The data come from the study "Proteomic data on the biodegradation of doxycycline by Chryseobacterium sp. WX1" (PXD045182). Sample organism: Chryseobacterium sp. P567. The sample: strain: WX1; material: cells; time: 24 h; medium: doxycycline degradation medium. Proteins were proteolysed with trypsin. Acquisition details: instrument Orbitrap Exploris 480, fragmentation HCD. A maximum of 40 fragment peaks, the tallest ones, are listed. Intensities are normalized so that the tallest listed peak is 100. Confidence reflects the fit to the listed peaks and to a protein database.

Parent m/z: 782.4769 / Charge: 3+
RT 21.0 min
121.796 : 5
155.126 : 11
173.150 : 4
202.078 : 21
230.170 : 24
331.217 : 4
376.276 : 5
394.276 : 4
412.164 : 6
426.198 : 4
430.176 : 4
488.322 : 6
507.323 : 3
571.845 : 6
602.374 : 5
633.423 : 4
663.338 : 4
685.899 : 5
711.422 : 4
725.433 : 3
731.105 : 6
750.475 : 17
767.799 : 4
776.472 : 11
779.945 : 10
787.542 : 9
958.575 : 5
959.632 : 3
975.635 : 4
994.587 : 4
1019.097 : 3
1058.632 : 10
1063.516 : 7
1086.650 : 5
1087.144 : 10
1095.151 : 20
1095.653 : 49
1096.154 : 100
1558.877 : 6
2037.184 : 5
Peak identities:
m/z 376.276: y1
m/z 975.635: y4
m/z 488.322: y4 2+
m/z 602.374: y6 2+
m/z 1558.877: y9
m/z 779.945: y9 2+
m/z 958.575: y10 2+
m/z 331.217: b1
m/z 787.542: b3
m/z 394.276: b3 2+
m/z 507.323: b5 2+
m/z 571.845: b6 2+
m/z 685.899: b8 2+
m/z 776.472: precursor-H2O 3+
m/z 230.170: tag ion
Top candidate: [TMT6plex]-TVK[TMT6plex]PEEVEQNK[TMT6plex]K[TMT6plex]
Probability correct: 99%
Precursor error: -2.1 ppm | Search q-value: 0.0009 | Neutral mass: 2344.409 Da | Stretches of unproven order: P4-E5, V7-E8, Q9-K11